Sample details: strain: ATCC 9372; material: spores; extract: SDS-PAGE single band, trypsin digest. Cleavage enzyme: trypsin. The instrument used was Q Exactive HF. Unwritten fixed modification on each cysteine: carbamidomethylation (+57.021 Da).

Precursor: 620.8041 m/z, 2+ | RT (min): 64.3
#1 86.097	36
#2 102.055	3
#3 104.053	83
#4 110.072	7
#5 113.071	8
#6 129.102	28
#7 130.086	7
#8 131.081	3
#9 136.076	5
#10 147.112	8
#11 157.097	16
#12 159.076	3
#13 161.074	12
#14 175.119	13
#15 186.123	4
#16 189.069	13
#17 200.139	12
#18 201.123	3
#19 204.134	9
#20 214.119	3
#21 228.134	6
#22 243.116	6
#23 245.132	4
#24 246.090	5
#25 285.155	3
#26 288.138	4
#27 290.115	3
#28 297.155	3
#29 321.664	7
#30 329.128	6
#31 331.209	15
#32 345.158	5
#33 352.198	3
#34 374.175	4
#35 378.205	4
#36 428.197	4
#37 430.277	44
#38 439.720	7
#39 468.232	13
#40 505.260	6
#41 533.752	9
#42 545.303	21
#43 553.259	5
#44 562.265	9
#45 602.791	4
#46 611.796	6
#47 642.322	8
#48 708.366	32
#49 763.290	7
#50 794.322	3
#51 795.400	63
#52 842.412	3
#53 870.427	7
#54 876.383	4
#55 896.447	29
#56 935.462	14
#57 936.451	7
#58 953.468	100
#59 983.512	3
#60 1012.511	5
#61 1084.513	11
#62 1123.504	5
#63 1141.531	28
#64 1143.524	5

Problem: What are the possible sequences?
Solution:
1. VGMGTSYDVGVR (confidence 99%)

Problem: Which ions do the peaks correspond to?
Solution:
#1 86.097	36 [none]
#2 102.055	3 [none]
#3 104.053	83 [immonium M]
#4 110.072	7 [none]
#5 113.071	8 [none]
#6 129.102	28 [a2]
#7 130.086	7 [none]
#8 131.081	3 [int. GT-CO]
#9 136.076	5 [immonium Y]
#10 147.112	8 [none]
#11 157.097	16 [b2]
#12 159.076	3 [int. GT]
#13 161.074	12 [int. GM-CO]
#14 175.119	13 [y1]
#15 186.123	4 [none]
#16 189.069	13 [int. GM]
#17 200.139	12 [none]
#18 201.123	3 [none]
#19 204.134	9 [none]
#20 214.119	3 [none]
#21 228.134	6 [none]
#22 243.116	6 [none]
#23 245.132	4 [none]
#24 246.090	5 [int. GMG]
#25 285.155	3 [none]
#26 288.138	4 [b3]
#27 290.115	3 [int. MGT]
#28 297.155	3 [none]
#29 321.664	7 [none]
#30 329.128	6 [none]
#31 331.209	15 [y3]
#32 345.158	5 [b4]
#33 352.198	3 [none]
#34 374.175	4 [none]
#35 378.205	4 [none]
#36 428.197	4 [b5-H2O]
#37 430.277	44 [y4]
#38 439.720	7 [y8-H2O++]
#39 468.232	13 [y9-H2O++]
#40 505.260	6 [none]
#41 533.752	9 [y10-H2O++]
#42 545.303	21 [y5]
#43 553.259	5 [none]
#44 562.265	9 [y11-H2O++]
#45 602.791	4 [none]
#46 611.796	6 [p-H2O++]
#47 642.322	8 [none]
#48 708.366	32 [y6]
#49 763.290	7 [none]
#50 794.322	3 [none]
#51 795.400	63 [y7]
#52 842.412	3 [none]
#53 870.427	7 [none]
#54 876.383	4 [none]
#55 896.447	29 [y8]
#56 935.462	14 [y9-H2O]
#57 936.451	7 [none]
#58 953.468	100 [y9]
#59 983.512	3 [none]
#60 1012.511	5 [none]
#61 1084.513	11 [y10]
#62 1123.504	5 [none]
#63 1141.531	28 [y11]
#64 1143.524	5 [none]